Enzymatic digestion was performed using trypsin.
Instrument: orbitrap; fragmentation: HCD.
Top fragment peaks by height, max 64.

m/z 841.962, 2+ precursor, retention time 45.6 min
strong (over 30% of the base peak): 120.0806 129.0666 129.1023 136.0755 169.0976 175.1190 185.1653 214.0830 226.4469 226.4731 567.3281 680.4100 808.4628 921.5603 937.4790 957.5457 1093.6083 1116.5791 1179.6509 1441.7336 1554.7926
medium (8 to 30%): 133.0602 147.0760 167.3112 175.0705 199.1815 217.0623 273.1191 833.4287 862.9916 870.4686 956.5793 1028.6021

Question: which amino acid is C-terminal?
Arginine, i.e. R.

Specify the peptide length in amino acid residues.
14 residues.

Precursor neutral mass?
The value is 1681.909 Da, the product of (m/z − 1.00728) and 2.

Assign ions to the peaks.
175.1190 y1 +R, 567.3281 y5, 680.4100 y6 +I, 808.4628 y7 +Q, 921.5603 y8 +I, 1179.6509 y10 +EE, 1441.7336 y12 +DF, 1554.7926 y13 +L, 1116.5791 b9, 120.0806 Imm-F

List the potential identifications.
1) KLDFEEIQIPTPPR: almost certain

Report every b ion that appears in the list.
b9.

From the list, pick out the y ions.
y1, y5, y6, y7, y8, y10, y12 and y13.

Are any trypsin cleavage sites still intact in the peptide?
1 missed, following K1.